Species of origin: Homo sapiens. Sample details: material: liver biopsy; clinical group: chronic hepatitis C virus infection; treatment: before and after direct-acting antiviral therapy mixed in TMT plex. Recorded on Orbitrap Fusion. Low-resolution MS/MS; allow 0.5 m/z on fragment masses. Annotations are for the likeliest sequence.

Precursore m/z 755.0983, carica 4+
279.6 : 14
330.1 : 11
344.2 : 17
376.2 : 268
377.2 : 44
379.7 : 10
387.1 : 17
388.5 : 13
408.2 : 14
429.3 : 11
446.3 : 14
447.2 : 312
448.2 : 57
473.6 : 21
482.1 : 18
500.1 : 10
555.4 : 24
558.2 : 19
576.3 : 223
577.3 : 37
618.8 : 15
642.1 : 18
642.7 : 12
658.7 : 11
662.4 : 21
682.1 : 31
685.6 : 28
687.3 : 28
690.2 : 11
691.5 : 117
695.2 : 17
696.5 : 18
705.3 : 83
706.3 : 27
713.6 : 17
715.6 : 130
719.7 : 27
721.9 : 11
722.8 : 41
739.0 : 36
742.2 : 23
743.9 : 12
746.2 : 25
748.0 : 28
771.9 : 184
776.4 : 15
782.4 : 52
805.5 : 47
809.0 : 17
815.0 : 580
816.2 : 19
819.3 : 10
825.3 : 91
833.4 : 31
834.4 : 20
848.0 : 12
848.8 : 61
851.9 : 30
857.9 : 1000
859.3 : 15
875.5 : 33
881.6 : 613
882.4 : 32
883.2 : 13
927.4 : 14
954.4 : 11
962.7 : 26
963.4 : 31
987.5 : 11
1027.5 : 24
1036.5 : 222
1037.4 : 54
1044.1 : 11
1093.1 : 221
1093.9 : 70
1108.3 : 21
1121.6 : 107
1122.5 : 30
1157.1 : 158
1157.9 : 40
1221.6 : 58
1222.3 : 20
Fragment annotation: y1+ (376.2); y1+ isotope (377.2); y2+ (447.2); y2+ isotope (448.2); y3+ (576.3); y3+ isotope (577.3); b9++ (662.4); y4-H2O+ (687.3); b15+++ (691.5); y4+ (705.3); y4+ isotope (706.3); b17-H3PO4+++ (715.6); b18+++ (771.9); b19+++ (815.0); b20-H3PO4+++ (825.3); y6+ (833.4); y6+ isotope (834.4); b20+++ (857.9); b21+++ (881.6); b7-H3PO4+ (963.4); b15++ (1036.5); b16++ (1093.1); b17++ (1121.6); b18++ (1157.1); b19++ (1221.6)
Rank 1: (+229.16)-VHNDAQS(+79.97)FDYDHDAFLGAEEAK(+229.16)
Confidence in the match: 0.98
Precursor error: -0.2 ppm
Share of listed intensity explained: 78%
Bond coverage: 8 of 21
Protein match: Calumenin (CALU, O43852)
Residues: 38-59
Protein's organism: Homo sapiens
Observed mass: 3016.364 Da